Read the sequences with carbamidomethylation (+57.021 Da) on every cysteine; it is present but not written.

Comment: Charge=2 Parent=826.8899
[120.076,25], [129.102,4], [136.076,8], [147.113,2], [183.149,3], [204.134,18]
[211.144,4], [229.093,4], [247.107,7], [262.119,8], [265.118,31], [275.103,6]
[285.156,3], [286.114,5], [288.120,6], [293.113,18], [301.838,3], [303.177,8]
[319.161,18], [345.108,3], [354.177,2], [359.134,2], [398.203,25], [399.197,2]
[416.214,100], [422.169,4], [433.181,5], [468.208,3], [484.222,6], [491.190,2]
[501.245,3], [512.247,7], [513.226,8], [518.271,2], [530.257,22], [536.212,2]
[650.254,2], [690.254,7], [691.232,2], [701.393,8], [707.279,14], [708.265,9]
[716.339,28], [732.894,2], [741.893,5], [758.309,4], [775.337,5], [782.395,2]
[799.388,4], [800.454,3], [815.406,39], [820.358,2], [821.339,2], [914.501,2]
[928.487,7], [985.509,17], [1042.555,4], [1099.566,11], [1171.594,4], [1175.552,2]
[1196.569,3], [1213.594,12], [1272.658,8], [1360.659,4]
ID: EYFNNGIVWNPN(deam)GK (0.99)
Chemical formula: C76H105N19O23 | Mass error: +1.3 ppm | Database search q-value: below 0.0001 | Protein: Adenylyl cyclase-associated protein (SMACR_01847, A0A8S9A8E0) | Position in protein: 228-241 | Measured neutral mass: 1651.765 Da | Stretches of unproven order: E1-Y2
Marked peaks:
129.102 → y1-18
136.076 → Imm-Y
147.113 → y1
204.134 → y2
229.093 → internal NN
262.119 → internal FN
265.118 → a2
275.103 → b2-18
285.156 → internal NGI
286.114 → internal NNG
293.113 → b2
319.161 → y3
398.203 → y4-18
399.197 → internal NNGI
416.214 → y4
422.169 → b3-18
433.181 → internal FNNG
513.226 → y5-17
530.257 → y5
536.212 → b4-18
650.254 → b5-18
707.279 → b6-18
708.265 → b6-17
716.339 → y6
815.406 → y7
820.358 → b7-18
821.339 → b7-17
928.487 → y8
985.509 → y9
1196.569 → y11-17
1213.594 → y11
1360.659 → y12

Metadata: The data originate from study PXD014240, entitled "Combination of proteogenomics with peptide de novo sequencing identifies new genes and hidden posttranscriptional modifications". Species of origin: Sordaria macrospora. Experimental condition: strain: R19027 (wild type); genotype: wild type; genome: PRJNA391581; material: mycelium; time: 7 days; medium: BMM liquid medium; method: trypsin digestion, pH 8. The protein sample was treated with trypsin for digestion.